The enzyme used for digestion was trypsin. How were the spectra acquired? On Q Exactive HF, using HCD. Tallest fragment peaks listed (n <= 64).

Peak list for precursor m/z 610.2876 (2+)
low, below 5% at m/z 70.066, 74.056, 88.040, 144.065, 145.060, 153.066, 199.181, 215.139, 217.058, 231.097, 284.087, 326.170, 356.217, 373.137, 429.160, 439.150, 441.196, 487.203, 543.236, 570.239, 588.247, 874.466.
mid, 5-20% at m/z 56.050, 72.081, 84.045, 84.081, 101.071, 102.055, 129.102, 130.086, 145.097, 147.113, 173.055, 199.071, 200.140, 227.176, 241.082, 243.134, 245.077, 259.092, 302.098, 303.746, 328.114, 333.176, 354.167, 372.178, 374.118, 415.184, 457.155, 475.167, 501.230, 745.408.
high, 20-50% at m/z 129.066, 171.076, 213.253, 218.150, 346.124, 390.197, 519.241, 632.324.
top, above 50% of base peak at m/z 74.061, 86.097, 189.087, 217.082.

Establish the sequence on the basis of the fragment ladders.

Precursor record: m/z 610.2876 | charge 2+ | neutral mass 1218.561 Da.

y ladder, read from the C-terminal end, beginning with water plus a proton (19.018):
y1 147.113: +128.095 = K
y2 218.150: +71.037 = A
y3 333.176: +115.026 = D
y4 390.197: +57.021 = G
y5 519.241: +129.044 = E
y6 632.324: +113.083 = L/I
y7 745.408: +113.084 = L/I
Whole peptide (MH+) minus the last y ion: 474.16 = a stretch that the mass alone does not identify

b-ion ladder, read starting at the N-terminus, from a single proton (1.007):
b2 217.082: +216.075 = possibly C + L/I, or D + T, or E + S
b3 346.124: +129.042 = E
b4 475.167: +129.043 = E
b5 588.247: +113.080 = L/I

Partial sequence: (216.075 Da)EELLEGDAK. L = Leu or Ile.

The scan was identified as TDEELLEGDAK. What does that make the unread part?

TD accounts for the 216.075 gap (calc. 216.075).
Total: 1218.562 Da calculated, 1218.561 Da from the precursor.

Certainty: very high
What each peak is: 217.082 (b2) | 189.087 (a2) | 86.097 (immonium L/I) | 74.061 (a1) | 218.150 (y2) | 390.197 (y4) | 519.241 (y5) | 632.324 (y6) | 346.124 (b3) | 259.092 (internal-EE) | 129.102 (y1-H2O) | 102.055 (immonium E) | 245.077 (internal-DE) | 147.113 (y1) | 745.408 (y7) | 475.167 (b4) | 84.045 (immonium E-H2O) | 243.134 (internal-EL) | 374.118 (internal-DEE) | 199.071 (b2-H2O) | 241.082 (internal-EE-H2O) | 354.167 (internal-EEL-H2O) | 328.114 (b3-H2O) | 372.178 (internal-EEL) | 84.081 (immonium K-NH3) | 457.155 (b4-H2O) | 333.176 (y3) | 415.184 (internal-LEGD) | 501.230 (y5-H2O) | 302.098 (internal-EGD) | 173.055 (internal-GD) | 227.176 (internal-LL) | 130.086 (y1-NH3) | 200.140 (y2-H2O) | 231.097 (internal-EE-CO) | 145.060 (internal-GD-CO) | 215.139 (internal-EL-CO) | 284.087 (internal-EGD-H2O) | 199.181 (internal-LL-CO) | 356.217 (internal-ELL) | 570.239 (b5-H2O) | 373.137 (internal-EGDA) | 487.203 (internal-DEEL) | 88.040 (immonium D) | 588.247 (b5)